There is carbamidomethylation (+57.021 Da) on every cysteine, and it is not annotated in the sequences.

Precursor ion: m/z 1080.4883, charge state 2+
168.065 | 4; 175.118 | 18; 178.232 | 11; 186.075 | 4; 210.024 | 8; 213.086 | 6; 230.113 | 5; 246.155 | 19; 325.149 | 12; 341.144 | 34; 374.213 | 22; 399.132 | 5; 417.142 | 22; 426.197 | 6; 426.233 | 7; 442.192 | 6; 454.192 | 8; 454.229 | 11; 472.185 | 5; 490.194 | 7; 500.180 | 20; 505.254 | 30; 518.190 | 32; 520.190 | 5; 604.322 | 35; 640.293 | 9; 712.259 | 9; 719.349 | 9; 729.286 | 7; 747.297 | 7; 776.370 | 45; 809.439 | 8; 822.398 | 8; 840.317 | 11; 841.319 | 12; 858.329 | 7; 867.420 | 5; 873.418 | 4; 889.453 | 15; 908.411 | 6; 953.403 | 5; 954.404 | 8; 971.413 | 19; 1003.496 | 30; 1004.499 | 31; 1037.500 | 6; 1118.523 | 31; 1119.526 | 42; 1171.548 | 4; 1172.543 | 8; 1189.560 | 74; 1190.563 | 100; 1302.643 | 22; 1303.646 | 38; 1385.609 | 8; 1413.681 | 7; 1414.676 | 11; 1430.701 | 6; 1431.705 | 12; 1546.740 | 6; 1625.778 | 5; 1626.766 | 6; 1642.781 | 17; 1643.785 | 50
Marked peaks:
175.118 → y1
246.155 → y2
374.213 → y3
505.254 → y4
604.322 → y5
719.349 → y6
776.370 → y7
889.453 → y8
1003.496 → y9
1118.523 → y10
1189.560 → y11
1302.643 → y12
1430.701 → y13
1642.781 → y15
213.086 → b2
417.142 → b4
518.190 → b5
858.329 → b8
971.413 → b9
1171.548 → y11-H2O
1172.543 → y11-NH3
1413.681 → y13-NH3
399.132 → b4-H2O
454.192 → b5-CH4SO
500.180 → b5-H2O
712.259 → b7-H2O
840.317 → b8-H2O
953.403 → b9-H2O
490.194 → a5
341.144 → internal PDQ
442.192 → internal TPDQ
454.229 → internal PDQI
640.293 → internal PDQIAD
841.319 → b8-H2O isotope
1004.499 → y9 isotope
1119.526 → y10 isotope
1190.563 → y11 isotope
1414.676 → y13-NH3 isotope
Matches:
- [Gln->pyro-Glu]-QTGM[Oxidation]TPDQIADNLGDVMQAR	0.99
Modifications: cyclisation to pyroglutamate on the N-terminus and oxidation on M4 | Formula: C87H142N26O34S2 | Calculated mass: 2158.9623 Da | Intensity explained: 76% | Observed mass: 2158.962 Da

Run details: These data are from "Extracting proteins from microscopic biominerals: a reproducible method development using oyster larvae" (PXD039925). Sample source (organism): Magallana hongkongensis. Method development for extracting proteins from microscopic biominerals, using the larval shells of the Hong Kong oyster. Shell proteins were extracted and analysed by bottom-up proteomics to establish a reproducible workflow. Larval shell proteins resuspended in 8 M urea, reduced with TCEP, alkylated with iodoacetamide, quenched with DTT, trypsin digested, C18 desalted; nanoLC (Ultimate 3000) with Orbitrap Fusion Lumos MS/MS. Experimental condition: material: larval shell; time: larva. The protease here was trypsin. Spectra were recorded on Orbitrap Fusion Lumos using HCD fragmentation.